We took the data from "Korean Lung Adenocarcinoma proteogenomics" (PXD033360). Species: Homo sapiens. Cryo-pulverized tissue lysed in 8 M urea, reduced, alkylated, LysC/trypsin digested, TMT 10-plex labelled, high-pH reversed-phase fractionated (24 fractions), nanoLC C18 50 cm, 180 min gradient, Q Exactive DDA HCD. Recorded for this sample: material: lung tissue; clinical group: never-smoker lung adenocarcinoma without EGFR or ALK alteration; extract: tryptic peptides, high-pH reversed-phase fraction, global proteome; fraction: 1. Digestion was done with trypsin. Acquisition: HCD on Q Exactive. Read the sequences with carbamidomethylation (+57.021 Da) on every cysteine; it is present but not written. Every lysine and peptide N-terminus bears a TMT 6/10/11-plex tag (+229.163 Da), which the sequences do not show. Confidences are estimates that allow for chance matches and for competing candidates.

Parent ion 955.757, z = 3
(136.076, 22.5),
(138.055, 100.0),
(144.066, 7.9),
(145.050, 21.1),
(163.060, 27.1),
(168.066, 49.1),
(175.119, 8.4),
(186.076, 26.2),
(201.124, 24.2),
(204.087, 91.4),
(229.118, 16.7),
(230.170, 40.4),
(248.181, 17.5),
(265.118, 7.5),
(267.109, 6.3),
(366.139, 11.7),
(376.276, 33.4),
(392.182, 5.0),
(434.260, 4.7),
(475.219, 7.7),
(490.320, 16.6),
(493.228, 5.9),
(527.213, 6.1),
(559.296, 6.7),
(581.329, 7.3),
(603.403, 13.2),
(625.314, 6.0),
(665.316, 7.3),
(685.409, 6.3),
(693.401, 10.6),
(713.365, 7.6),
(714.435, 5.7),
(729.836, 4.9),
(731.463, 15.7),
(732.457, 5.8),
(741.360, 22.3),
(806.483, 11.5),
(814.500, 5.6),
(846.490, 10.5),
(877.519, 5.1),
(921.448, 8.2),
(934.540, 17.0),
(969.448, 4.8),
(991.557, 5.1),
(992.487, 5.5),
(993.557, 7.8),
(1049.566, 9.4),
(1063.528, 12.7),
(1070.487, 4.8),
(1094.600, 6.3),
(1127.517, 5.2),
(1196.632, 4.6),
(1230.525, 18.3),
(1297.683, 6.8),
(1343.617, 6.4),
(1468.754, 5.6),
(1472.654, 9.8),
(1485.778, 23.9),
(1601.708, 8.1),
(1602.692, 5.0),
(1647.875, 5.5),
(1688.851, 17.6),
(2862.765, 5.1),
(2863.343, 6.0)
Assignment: FGFCPM[Oxidation]AAHEEICTTNEGVMYR (90%)
Formula: C120[13C]4H186N31[15N]O38S4; Bond coverage: 12 of 21; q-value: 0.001; Protein's organism: Homo sapiens; Precursor neutral mass: 2864.249 Da; Residues the ladder does not order: F1-G2, P5-A8, T15-E17, G18-Y21
Annotation: 136.076: imm(Y), 175.119: y1, 230.170: cleaved tag, 434.260: b2, 581.329: b3, 625.314: y5, 713.365: a4, 741.360: b4, 921.448: b6-CH4SO, 969.448: y8, 992.487: b7-CH4SO, 1063.528: b8-CH4SO, 1070.487: y9, 1127.517: b8, 1230.525: y10, 1343.617: y11, 1472.654: y12, 1601.708: y13